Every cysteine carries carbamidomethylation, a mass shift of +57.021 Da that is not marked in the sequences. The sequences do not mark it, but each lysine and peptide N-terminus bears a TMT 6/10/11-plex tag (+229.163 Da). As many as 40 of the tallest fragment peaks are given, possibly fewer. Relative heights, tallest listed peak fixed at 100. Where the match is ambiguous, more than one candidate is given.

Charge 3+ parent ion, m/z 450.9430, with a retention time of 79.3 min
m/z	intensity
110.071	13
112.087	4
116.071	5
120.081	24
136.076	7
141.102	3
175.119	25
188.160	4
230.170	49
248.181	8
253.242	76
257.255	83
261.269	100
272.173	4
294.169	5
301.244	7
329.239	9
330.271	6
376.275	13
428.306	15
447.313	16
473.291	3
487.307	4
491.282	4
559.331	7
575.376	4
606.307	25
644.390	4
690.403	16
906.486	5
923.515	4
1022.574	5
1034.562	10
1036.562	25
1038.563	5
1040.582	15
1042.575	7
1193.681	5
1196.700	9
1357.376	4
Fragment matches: 112.087 imm(R-NH3); 120.081 imm(F); 175.119 y1; 230.170 intact tag; 301.244 a1; 329.239 b1; 428.306 b2; 575.376 b3; 644.390 y3-NH3; 690.403 b4; 906.486 y5-NH3; 923.515 y5
Potential peptides:
1. VVFDKER: 0.98
Theoretical neutral mass: 1349.8073 Da | Error: -0.1 ppm | Explained intensity: 26% | Bonds covered: 5 of 6 | Protein: NAD(P)H oxidase (H2O2-forming) (MGAL_10B090349, A0A8B6GX76) | Location: 708-714 | Species: Mytilus galloprovincialis | Precursor neutral mass: 1349.807 Da | Order not fixed by the main ion series: K5-E6

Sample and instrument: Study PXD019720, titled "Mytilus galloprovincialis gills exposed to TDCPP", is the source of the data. In terms of species, the sample is from Mytilus galloprovincialis. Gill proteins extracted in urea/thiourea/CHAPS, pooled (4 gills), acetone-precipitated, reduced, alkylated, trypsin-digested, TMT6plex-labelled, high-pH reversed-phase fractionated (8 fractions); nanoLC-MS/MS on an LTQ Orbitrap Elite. Recorded for this sample: run type: fraction series; material: gills; mixed conditions: control, solvent control (acetone) and TDCPP 10 µg/L at 7 and 28 days; extract: high pH reversed-phase peptide fraction; fraction: fraction 5. Proteins were cut into peptides with trypsin. These spectra were measured on LTQ Orbitrap Elite.